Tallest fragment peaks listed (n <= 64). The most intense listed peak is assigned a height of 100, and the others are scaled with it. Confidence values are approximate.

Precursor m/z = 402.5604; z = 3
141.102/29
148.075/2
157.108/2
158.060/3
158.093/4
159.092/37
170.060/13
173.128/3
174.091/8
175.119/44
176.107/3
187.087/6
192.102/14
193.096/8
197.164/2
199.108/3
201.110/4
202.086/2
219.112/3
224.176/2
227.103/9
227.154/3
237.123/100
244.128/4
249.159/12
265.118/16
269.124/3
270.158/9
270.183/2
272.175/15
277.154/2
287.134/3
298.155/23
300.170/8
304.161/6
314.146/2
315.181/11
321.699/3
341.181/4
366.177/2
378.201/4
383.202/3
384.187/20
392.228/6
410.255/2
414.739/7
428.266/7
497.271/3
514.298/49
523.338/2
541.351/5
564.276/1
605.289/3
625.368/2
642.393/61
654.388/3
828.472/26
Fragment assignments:
175.12	y(1) +R
304.16	y(2) +E
201.11	y(3)++ +P
514.30	y(4) +I
642.39	y(5) +K
321.70	y(5)++
828.47	y(6) +W
414.74	y(6)++
265.12	b(2) +TY
378.20	b(3) +I
564.28	b(4) +W
157.11	y(1)-H2O
158.09	y(1)-NH3
287.13	y(2)-NH3
383.20	y(3)-H2O
384.19	y(3)-NH3
497.27	y(4)-NH3
625.37	y(5)-NH3
237.12	a(2)
199.11	internal PE-CO
227.10	internal PE
249.16	internal YI-CO
272.18	internal IW-CO
277.15	internal YI
300.17	internal IW
315.18	internal WK
428.27	internal IWK
541.35	internal IWKI
159.09	immonium W
Match: TYIWKIPER
Assignment confidence: 99%
PTMs: none; Calculated mass: 1204.6604 Da; Precursor mass error: -0.9 ppm; Protein match: Ceruloplasmin (CP, F6PQ46); Protein positions: 854-862; Neutral mass: 1204.659 Da; Stretches of unproven order: T1-Y2

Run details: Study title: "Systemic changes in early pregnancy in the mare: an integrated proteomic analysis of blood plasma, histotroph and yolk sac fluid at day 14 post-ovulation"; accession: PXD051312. The sample was prepared from Equus caballus. The study examines systemic proteome changes in early equine pregnancy by comparing blood plasma from pregnant and non-pregnant Thoroughbred mares at day 14 after ovulation. Plasma results were aligned with proteomes of uterine fluid (histotroph) and conceptus yolk sac fluid from 14-day pregnant mares. Plasma lysed in Na2CO3 with inhibitors, sonicated, urea/thiourea denatured, reduced (DTT), alkylated (iodoacetamide), Lys-C/trypsin digested, lipids precipitated with formic acid, desalted; processed in batches of 12; LC-MS/MS on Orbitrap (Exactive Plus / Exploris 480). Protein cleavage by trypsin. Which fragmentation method? HCD.